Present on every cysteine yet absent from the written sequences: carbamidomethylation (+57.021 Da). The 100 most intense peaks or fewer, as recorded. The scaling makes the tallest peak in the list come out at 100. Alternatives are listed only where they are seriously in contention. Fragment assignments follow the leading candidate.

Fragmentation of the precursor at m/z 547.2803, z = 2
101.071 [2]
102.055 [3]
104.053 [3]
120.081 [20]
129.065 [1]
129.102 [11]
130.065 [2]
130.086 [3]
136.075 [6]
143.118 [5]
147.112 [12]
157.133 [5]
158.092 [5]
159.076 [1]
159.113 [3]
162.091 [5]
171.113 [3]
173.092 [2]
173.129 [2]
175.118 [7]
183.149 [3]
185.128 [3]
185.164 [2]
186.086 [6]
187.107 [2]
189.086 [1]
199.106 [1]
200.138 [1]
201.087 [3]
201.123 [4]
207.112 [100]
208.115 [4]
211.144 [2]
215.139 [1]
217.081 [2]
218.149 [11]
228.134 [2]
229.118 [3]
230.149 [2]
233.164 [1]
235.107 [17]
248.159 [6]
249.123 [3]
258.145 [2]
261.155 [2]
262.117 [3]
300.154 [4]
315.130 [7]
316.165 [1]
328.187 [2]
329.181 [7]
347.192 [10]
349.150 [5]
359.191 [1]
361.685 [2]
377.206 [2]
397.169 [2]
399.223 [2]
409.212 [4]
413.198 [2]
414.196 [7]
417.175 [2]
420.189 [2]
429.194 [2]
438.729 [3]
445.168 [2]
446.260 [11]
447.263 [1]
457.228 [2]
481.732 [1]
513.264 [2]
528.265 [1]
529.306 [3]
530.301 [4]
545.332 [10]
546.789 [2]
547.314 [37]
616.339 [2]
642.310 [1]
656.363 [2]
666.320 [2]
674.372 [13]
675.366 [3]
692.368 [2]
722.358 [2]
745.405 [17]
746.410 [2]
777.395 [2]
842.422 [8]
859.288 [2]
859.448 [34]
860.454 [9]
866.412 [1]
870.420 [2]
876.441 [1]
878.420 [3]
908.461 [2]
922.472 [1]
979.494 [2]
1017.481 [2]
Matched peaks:
- 102.055: E immonium
- 120.081: F immonium
- 129.102: y1-H2O
- 130.086: y1-NH3
- 147.112: y1
- 158.092: NA-CO internal
- 173.092: AE-CO internal
- 186.086: NA internal
- 200.138: y2-H2O
- 201.087: AE internal
- 201.123: y2-NH3
- 207.112: a2
- 208.115: a2 isotope
- 218.149: y2
- 229.118: EV internal
- 235.107: b2
- 262.117: FN internal
- 300.154: AEV internal
- 315.130: NAE internal
- 328.187: EVV internal
- 329.181: y3-H2O
- 347.192: y3
- 349.150: b3
- 399.223: AEVV internal
- 414.196: NAEV internal
- 420.189: b4
- 446.260: y4
- 447.263: y4 isotope
- 457.228: EVVE internal
- 545.332: y5
- 656.363: y6-H2O
- 674.372: y6
- 745.405: y7
- 746.410: y7 isotope
- 842.422: y8-NH3
- 859.448: y8
- 860.454: y8 isotope
Ranked matches:
- SFNAEVVEAK (99%)
Precursor mass error: +0.8 ppm; Intensity explained: 66%; Bonds covered: 8 of 9; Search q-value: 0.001; Neutral mass: 1092.546 Da; Termini: one end was not made by the enzyme; Stretches of unproven order: S1-F2

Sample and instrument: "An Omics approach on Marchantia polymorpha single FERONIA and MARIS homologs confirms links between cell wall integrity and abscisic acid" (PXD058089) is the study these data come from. The origin of the sample is Marchantia polymorpha. The proteins had been digested by trypsin. Instrument: Q Exactive Plus, HCD.